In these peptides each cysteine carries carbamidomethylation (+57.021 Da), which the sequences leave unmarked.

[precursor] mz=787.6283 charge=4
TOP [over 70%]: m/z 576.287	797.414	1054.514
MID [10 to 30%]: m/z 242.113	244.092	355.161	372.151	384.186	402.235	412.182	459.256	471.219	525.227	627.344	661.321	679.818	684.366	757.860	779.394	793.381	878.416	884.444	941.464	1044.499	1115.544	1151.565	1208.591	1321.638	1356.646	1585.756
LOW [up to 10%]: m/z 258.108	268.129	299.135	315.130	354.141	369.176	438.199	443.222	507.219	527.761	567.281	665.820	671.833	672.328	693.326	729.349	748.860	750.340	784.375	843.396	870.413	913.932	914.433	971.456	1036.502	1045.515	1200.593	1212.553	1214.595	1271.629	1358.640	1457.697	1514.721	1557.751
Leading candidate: unknown
Neutral mass: 3146.484 Da

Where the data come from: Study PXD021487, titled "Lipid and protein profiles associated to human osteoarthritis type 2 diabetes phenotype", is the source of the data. The sample analysed here came from Homo sapiens. Human articular cartilage from osteoarthritis patients with or without type 2 diabetes was profiled to find protein (and lipid) differences linked to the metabolic osteoarthritis/diabetes phenotype. The proteomic part uses label-free shotgun LC-MS/MS of cartilage digests. The sample: material: cartilage tissue; clinical group: osteoarthritis; extract: tryptic peptide digest. Digested with trypsin. Instrument: Q Exactive (fragmentation by HCD).